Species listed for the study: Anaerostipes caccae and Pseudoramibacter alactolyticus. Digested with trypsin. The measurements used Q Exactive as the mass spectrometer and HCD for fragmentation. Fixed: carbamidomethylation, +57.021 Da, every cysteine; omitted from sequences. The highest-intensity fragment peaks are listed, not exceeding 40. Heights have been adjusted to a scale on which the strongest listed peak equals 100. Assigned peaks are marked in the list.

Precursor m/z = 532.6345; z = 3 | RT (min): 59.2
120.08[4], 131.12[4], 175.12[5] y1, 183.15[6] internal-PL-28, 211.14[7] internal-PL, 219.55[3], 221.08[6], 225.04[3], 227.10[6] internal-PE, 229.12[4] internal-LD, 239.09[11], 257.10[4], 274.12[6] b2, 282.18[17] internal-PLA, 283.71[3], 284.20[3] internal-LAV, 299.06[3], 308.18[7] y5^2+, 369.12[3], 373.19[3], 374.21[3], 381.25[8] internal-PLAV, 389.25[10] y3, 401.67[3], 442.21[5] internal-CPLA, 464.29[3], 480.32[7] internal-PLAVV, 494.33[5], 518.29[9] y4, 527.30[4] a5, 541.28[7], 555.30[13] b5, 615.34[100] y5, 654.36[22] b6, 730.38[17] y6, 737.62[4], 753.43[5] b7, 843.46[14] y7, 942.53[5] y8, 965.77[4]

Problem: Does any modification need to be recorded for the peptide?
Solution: No.

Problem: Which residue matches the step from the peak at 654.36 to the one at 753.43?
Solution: The match is valine (V): gap 99.07, residue mass 99.07.

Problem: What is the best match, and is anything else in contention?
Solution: LCPLAVVLDPELTR [99%]

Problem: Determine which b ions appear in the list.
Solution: b2, b5, b6 and b7.

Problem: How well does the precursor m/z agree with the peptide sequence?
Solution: Error in ppm: +4.0 (calculated m/z 532.6324).